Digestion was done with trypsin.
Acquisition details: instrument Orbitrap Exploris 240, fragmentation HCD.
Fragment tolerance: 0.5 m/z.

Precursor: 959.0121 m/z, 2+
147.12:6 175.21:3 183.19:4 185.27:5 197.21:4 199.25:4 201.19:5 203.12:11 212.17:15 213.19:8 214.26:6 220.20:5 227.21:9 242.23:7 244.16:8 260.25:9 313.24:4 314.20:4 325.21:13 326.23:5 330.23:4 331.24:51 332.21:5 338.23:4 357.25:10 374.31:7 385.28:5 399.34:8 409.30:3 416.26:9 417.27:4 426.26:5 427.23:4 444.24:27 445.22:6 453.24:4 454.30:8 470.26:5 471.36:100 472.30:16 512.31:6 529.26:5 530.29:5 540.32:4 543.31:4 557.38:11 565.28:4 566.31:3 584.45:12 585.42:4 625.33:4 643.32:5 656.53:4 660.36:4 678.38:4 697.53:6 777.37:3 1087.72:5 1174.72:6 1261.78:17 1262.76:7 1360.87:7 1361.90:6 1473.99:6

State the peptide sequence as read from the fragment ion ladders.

The 2+ precursor at m/z 959.0121 corresponds to a neutral mass of 1916.010 Da.

y ions in order from the C-terminus, measured from water plus a proton (19.018):
y1 147.12: +128.10 = K/Q
y2 260.25: +113.13 = L/I
y3 374.31: +114.06 = N
y4 471.36: +97.05 = P
y5 584.45: +113.09 = L/I
y6 697.53: +113.08 = L/I
y? 1174.72: +477.19 = a stretch of undetermined residues
y? 1261.78: +87.06 = S
y? 1360.87: +99.09 = V
y? 1473.99: +113.12 = L/I
Delta mass, final y ion to intact peptide (MH+): 443.03 = a stretch of undetermined residues

b series read N-terminus first; origin at a proton (1.007):
b2 203.12: +202.11 = a gap consistent with A + M, or C + V, or D + S, or T + T
b3 331.24: +128.12 = K/Q
b4 444.24: +113.00 = L/I
b5 557.38: +113.14 = L/I
b6 656.53: +99.15 = V

Combined: [gap 202.11](K/Q)LLVS[gap 477.19]LLPNL(K/Q). These steps give only the mass of each gap. L stands for leucine or isoleucine, which have the same mass.

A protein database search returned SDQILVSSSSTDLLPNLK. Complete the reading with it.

SD weighs 202.059, for the gap of 202.11.
SSSTD weighs 477.171, for the gap of 477.19.
Peptide mass: 1916.010 Da (calculated).

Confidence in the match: 0.99
What each peak is: 147.12 (y1) | 175.21 (a2) | 185.27 (b2-H2O) | 203.12 (b2) | 242.23 (y2-H2O) | 260.25 (y2) | 313.24 (b3-H2O) | 331.24 (b3) | 357.25 (y3-NH3) | 374.31 (y3) | 416.26 (a4) | 426.26 (b4-H2O) | 444.24 (b4) | 445.22 (b4 13C) | 454.30 (y4-NH3) | 471.36 (y4) | 472.30 (y4 13C) | 540.32 (b5-NH3) | 557.38 (b5) | 584.45 (y5) | 585.42 (y5 13C) | 656.53 (b6) | 697.53 (y6) | 1174.72 (y11) | 1261.78 (y12) | 1262.76 (y12 13C) | 1360.87 (y13) | 1361.90 (y13 13C) | 1473.99 (y14)